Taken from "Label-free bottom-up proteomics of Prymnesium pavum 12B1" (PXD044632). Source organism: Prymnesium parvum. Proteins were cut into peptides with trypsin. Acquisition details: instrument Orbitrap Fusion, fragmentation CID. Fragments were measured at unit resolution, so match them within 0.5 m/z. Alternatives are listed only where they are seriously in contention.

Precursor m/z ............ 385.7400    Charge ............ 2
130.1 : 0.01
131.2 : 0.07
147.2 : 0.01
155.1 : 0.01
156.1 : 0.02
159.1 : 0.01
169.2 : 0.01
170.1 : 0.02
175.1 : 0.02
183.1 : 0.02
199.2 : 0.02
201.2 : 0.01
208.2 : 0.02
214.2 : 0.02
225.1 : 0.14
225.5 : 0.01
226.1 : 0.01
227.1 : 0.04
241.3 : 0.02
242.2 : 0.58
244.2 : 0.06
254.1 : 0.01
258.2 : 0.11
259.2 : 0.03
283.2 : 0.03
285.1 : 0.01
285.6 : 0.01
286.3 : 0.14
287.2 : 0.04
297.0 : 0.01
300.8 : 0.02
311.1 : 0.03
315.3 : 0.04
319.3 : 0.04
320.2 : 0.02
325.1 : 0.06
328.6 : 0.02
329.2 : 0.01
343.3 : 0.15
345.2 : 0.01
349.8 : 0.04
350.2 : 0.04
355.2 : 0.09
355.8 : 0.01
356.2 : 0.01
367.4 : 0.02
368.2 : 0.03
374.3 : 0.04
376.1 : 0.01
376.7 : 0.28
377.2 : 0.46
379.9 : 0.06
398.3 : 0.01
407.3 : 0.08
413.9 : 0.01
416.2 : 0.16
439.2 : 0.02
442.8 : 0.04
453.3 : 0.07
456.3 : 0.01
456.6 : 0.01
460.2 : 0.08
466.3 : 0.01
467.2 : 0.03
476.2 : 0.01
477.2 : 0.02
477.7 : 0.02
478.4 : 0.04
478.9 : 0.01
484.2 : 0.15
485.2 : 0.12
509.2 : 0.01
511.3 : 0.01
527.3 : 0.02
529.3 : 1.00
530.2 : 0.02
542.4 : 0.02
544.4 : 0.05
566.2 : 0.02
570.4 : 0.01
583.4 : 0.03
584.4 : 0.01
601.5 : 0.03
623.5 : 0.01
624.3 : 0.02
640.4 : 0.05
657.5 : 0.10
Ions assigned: 244.2 (y_2 +PK) | 315.3 (y_3 +A) | 416.2 (y_4 +T) | 529.3 (y_5 +L) | 657.5 (y_6 +Q) | 242.2 (b_2 +LQ) | 355.2 (b_3 +L) | 227.1 (y_2-NH3) | 640.4 (y_6-NH3) | 225.1 (b_2-NH3) | 214.2 (a_2) | 377.2 (p-H2O^2) | 530.2 (y_5 iso1)
Possible peptides:
1) LQLTAPK (confident, 99%)
Chemical formula: C35H63N9O10
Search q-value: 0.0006
From protein: Nucleoplasmin-like domain-containing protein (AB1Y20_009042, A0AB34K3V6)
Residues: 83-89
Order not fixed by the main ion series: P6-K7